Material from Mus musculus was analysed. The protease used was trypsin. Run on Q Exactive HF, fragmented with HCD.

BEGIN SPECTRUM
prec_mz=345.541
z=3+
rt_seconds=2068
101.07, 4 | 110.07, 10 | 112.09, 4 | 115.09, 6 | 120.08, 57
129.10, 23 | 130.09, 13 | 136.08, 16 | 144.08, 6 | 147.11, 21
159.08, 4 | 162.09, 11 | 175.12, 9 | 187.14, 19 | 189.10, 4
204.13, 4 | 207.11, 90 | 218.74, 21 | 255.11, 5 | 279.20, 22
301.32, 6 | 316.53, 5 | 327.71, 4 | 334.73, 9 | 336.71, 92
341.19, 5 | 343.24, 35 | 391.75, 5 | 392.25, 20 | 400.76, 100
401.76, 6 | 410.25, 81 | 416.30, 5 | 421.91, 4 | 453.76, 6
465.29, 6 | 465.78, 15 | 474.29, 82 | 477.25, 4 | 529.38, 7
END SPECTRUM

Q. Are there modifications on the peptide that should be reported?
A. No, there is none to report.

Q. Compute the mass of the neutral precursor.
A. A neutral mass of 1033.601 Da follows from (m/z − 1.00728) × 3.

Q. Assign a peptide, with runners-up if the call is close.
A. SFDRLLRK
How sure: confident
Close rivals: none

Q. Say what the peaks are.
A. [(147.11, "y1"), (416.30, "y3"), (529.38, "y4"), (343.24, "y5++"), (400.76, "y6++"), (474.29, "y7++"), (316.53, "y7+++"), (129.10, "y1-H2O"), (130.09, "y1-NH3"), (334.73, "y5-NH3++"), (391.75, "y6-H2O++"), (392.25, "y6-NH3++"), (465.29, "y7-H2O++"), (465.78, "y7-NH3++"), (207.11, "a2"), (112.09, "immonium R-NH3"), (120.08, "immonium F")]